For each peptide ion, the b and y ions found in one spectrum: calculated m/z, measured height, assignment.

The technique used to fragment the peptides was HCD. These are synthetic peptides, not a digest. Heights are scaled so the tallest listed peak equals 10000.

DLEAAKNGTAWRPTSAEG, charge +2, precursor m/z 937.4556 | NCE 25
(879.942, 10000)[y17^2+] (758.879, 7988)[y15^2+] (899.940, 7979)[b17^2+] (1246.581, 7910)[y12] (900.442, 5215)[b9] (429.198, 4700)[b4] (358.161, 4590)[b3] (1132.538, 4509)[y11] (561.251, 4475)[y6] (823.400, 3906)[y16^2+]
(723.360, 3650)[y14^2+] (500.235, 3560)[b5] (835.418, 3376)[b16^2+] (687.842, 3354)[y13^2+] (903.432, 3303)[y8] (974.469, 3188)[y9] (717.353, 3013)[y7] (1313.660, 2169)[b12] (742.373, 2129)[b7] (229.118, 2018)[b2]
(1374.676, 1611)[y13] (1075.517, 952)[y10] (628.330, 883)[b6]

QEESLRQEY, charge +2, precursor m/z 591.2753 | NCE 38
(924.442, 10000)[y7] (795.400, 8545)[y6] (182.081, 5957)[y1] (595.283, 5225)[y4] (708.367, 4697)[y5] (500.738, 3799)[b8^2+] (1053.485, 2834)[y8] (258.108, 1859)[b2] (743.368, 1724)[b6]

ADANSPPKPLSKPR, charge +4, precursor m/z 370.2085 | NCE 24
(510.322, 10000)[y9^2+] (553.838, 4512)[y10^2+] (187.071, 2291)[b2] (610.859, 2277)[y11^2+] (697.436, 1948)[y6] (461.795, 1896)[y8^2+] (340.550, 1266)[y9^3+] (469.597, 1099)[y13^3+] (349.221, 981)[y6^2+] (431.254, 891)[y12^3+]
(487.299, 793)[y4] (272.172, 723)[y2] (369.561, 665)[y10^3+] (407.575, 550)[y11^3+] (922.583, 488)[y8] (413.269, 404)[y7^2+] (600.383, 204)[y5] (825.531, 155)[y7] (400.267, 152)[y3] (175.119, 111)[y1]
(459.183, 108)[b5] (244.153, 94)[y4^2+] (646.378, 78)[y12^2+] (258.108, 65)[b3] (1019.636, 39)[y9] (308.199, 31)[y8^3+] (136.589, 28)[y2^2+] (372.151, 23)[b4] (200.637, 19)[y3^2+] (300.695, 10)[y5^2+]

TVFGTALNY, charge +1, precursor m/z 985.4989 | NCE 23
(785.383, 10000)[y7] (690.382, 7627)[b7] (577.298, 7490)[b6] (804.425, 5801)[b8] (638.314, 2343)[y6] (506.261, 1794)[b5] (296.124, 1244)[y2] (480.245, 1149)[y4] (581.293, 973)[y5] (409.208, 841)[y3]
(405.213, 760)[b4] (201.123, 326)[b2] (348.192, 263)[b3] (884.451, 186)[y8]

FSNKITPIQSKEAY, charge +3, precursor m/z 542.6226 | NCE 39
(182.081, 10000)[y1] (235.108, 4324)[b2] (691.377, 3799)[b6] (510.256, 2666)[y4] (597.288, 2625)[y5] (590.330, 2413)[b5] (394.719, 2322)[b7^2+] (477.246, 1809)[b4] (253.118, 1718)[y2] (725.346, 1392)[y6]
(349.151, 1271)[b3] (346.192, 925)[b6^2+] (687.375, 760)[b12^2+] (935.483, 634)[y8] (838.430, 535)[y7] (468.245, 457)[y8^2+] (382.161, 432)[y3] (788.430, 398)[b7] (1036.531, 356)[y9] (575.311, 312)[y10^2+]
(901.514, 305)[b8] (1149.615, 88)[y10] (295.668, 79)[b5^2+] (299.148, 51)[y5^2+]

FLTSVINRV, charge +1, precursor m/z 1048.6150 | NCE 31
(931.536, 10000)[b8] (548.308, 5986)[b5] (261.160, 4546)[b2] (449.239, 3774)[b4] (362.207, 3247)[b3] (661.392, 2465)[b6] (501.314, 2312)[y4] (388.230, 2302)[y3] (274.187, 1969)[y2] (600.383, 1891)[y5]
(687.415, 1631)[y6] (788.462, 1562)[y7]

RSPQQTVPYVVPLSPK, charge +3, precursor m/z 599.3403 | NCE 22
(999.587, 10000)[y9] (500.297, 7046)[y9^2+] (797.426, 4407)[b7] (349.683, 2620)[b6^2+] (698.358, 1732)[b6] (399.217, 915)[b7^2+] (541.334, 732)[y5] (739.471, 701)[y7] (640.403, 481)[y6] (597.310, 394)[b5]
(902.535, 343)[y8] (578.809, 292)[b10^2+] (469.252, 284)[b4] (299.159, 137)[b5^2+] (549.832, 132)[y10^2+] (447.743, 93)[b8^2+] (529.275, 91)[b9^2+] (1057.542, 84)[b9] (444.282, 80)[y4] (147.113, 77)[y1]

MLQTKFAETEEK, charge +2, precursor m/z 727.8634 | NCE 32
(853.394, 10000)[y7] (1082.536, 8320)[y9] (706.325, 5195)[y6] (981.489, 4880)[y8] (276.155, 4607)[y2] (373.190, 4463)[b3] (245.132, 4216)[b2] (662.343, 4109)[y11^2+] (147.113, 4055)[y1] (506.246, 3159)[y4]
(1210.595, 3018)[y10] (605.801, 2075)[y10^2+] (474.238, 1781)[b4] (635.288, 1760)[y5] (749.401, 1284)[b6] (405.198, 1132)[y3] (949.481, 840)[b8] (1323.679, 697)[y11] (491.248, 693)[y8^2+] (1179.571, 679)[b10]
(820.439, 678)[b7] (475.244, 543)[b8^2+] (1050.529, 533)[b9] (1308.614, 527)[b11] (602.333, 515)[b5] (541.772, 474)[y9^2+]

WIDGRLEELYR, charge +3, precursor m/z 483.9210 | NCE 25
(575.796, 10000)[y9^2+] (632.338, 4895)[y10^2+] (518.283, 2493)[y8^2+] (300.171, 469)[b2] (580.309, 202)[y4] (175.119, 173)[y1] (451.266, 166)[y3] (338.182, 123)[y2] (709.352, 42)[y5] (822.436, 41)[y6]
(638.322, 27)[b10^2+] (489.772, 25)[y7^2+] (415.198, 25)[b3] (500.248, 9)[b8^2+] (411.721, 8)[y6^2+] (226.137, 8)[y3^2+] (999.489, 7)[b8] (435.727, 6)[b7^2+] (290.658, 4)[y4^2+] (314.664, 4)[b5^2+]

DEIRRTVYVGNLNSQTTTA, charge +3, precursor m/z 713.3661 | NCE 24
(974.498, 10000)[b17^2+] (873.450, 8745)[b15^2+] (923.974, 8599)[b16^2+] (765.905, 5869)[b13^2+] (191.103, 5762)[y2] (809.421, 2656)[b14^2+] (708.883, 2612)[b12^2+] (292.150, 1648)[y3] (652.341, 1163)[b11^2+] (566.809, 1037)[b9^2+]
(1025.022, 717)[b18^2+] (517.275, 615)[b8^2+]

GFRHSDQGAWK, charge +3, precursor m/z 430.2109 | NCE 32
(443.202, 10000)[b8^2+] (350.662, 6470)[b6^2+] (147.113, 6074)[y1] (333.192, 4014)[y2] (361.198, 3457)[b3] (700.316, 3450)[b6] (461.251, 3296)[y4] (414.691, 2903)[b7^2+] (498.257, 2854)[b4] (478.720, 2561)[b9^2+]
(249.632, 2544)[b4^2+] (928.427, 2271)[y8] (956.433, 2136)[b9] (293.148, 1882)[b5^2+] (464.717, 1719)[y8^2+] (589.309, 966)[y5] (404.229, 942)[y3] (885.396, 844)[b8] (704.336, 840)[y6] (542.768, 709)[y9^2+]
(205.097, 620)[b2] (585.289, 534)[b5] (791.368, 463)[y7] (828.375, 276)[b7] (571.760, 244)[b10^2+] (616.302, 88)[y10^2+] (295.158, 76)[y5^2+] (231.129, 61)[y4^2+]